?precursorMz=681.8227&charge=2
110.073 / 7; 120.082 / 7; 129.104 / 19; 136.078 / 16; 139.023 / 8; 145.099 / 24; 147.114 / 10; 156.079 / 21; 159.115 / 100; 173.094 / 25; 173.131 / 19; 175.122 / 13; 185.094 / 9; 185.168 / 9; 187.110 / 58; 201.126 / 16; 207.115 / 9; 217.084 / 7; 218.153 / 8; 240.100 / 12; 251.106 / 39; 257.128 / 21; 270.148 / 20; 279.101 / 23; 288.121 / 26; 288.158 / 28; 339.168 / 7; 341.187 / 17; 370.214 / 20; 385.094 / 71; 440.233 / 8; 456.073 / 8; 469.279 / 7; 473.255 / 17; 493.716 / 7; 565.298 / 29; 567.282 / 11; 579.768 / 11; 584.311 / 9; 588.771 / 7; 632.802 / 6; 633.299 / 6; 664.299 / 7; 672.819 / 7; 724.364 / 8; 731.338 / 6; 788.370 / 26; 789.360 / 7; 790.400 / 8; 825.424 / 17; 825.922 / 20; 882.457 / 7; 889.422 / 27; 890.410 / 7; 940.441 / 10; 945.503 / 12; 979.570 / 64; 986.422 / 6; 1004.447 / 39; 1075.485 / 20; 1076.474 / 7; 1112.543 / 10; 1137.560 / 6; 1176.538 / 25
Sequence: SVTADTGM(+15.99)DVLTH, 0.99
PTMs: oxidation on M8
Theoretical neutral mass: 1361.6133 Da
Backbone bonds with an ion: 10 of 12
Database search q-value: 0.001
Neutral mass: 1361.631 Da
Order not fixed by the main ion series: S1-V2, G7-M8
What each peak is: 110.073 immonium H; 145.099 int TA-CO; 156.079 y1; 159.115 a2; 173.094 int TA; 173.131 int VT-CO; 187.110 b2; 201.126 int VT; 217.084 int DT; 257.128 y2; 270.148 b3-H2O; 288.121 int TAD; 288.158 b3; 341.187 b4-H2O; 370.214 y3; 469.279 y4; 579.768 y11-H2O++; 584.311 y5; 588.771 y11++; 672.819 prec-H2O++; 788.370 y7; 825.424 y8-CH4SO; 889.422 y8; 1004.447 y9; 1075.485 y10; 1112.543 y11-CH4SO; 1176.538 y11

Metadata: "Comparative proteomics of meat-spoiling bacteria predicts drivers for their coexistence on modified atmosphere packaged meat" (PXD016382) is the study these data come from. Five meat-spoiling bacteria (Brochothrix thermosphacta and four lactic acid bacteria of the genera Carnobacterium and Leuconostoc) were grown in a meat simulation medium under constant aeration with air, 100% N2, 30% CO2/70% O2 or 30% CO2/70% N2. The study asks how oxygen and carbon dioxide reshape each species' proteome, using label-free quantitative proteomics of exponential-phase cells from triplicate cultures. Sample details: material: bacterial cells; medium: meat simulation medium; time: exponential growth phase. Proteins were proteolysed with trypsin. For these measurements the instrument was Q Exactive HF-X and fragmentation was done by HCD.